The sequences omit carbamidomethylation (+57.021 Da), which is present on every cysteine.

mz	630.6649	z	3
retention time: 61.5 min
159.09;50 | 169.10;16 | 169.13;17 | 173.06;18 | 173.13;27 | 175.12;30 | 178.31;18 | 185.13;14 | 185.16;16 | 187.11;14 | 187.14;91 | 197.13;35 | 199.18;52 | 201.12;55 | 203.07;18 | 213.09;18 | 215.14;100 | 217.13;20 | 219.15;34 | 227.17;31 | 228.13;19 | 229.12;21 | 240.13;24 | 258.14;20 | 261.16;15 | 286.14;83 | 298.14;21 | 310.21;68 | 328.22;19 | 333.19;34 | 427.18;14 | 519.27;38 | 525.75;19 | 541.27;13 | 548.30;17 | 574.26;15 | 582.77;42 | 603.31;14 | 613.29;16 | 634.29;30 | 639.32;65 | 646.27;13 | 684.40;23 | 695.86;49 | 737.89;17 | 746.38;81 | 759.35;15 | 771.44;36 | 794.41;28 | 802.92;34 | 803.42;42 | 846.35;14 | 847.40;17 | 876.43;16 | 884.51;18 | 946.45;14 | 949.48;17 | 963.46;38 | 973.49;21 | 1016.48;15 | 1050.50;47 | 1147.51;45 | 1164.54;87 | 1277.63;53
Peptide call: GDILTLLNSSNKDWWK
Estimated confidence: 0.99
Other contenders: none
Mods: none
Chemical formula: C86H132N22O26
Calculated mass: 1888.9683 Da
Error: +2.4 ppm
Backbone bonds with an ion: 12 of 15
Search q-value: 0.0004
Matched peaks:
159.09 → immonium W
173.06 → b2
187.14 → int. LT-CO
197.13 → int. LT-H2O
199.18 → int. IL-CO
201.12 → int. DI-CO
215.14 → int. LT
227.17 → int. IL
228.13 → int. LN
229.12 → int. DI
258.14 → a3
286.14 → b3
310.21 → int. ILT-H2O
328.22 → int. ILT
333.19 → y2
519.27 → y3
525.75 → y8^2
574.26 → y9-NH3^2
582.77 → y9^2
634.29 → y4
639.32 → y10^2
695.86 → y11^2
746.38 → y12^2
794.41 → y13-NH3^2
802.92 → y13^2
803.42 → y13^2+i
876.43 → y6
963.46 → y7
1050.50 → y8
1147.51 → y9-NH3
1164.54 → y9
1277.63 → y10

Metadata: Proteins were proteolysed with trypsin. Which instrument? Orbitrap Fusion Lumos.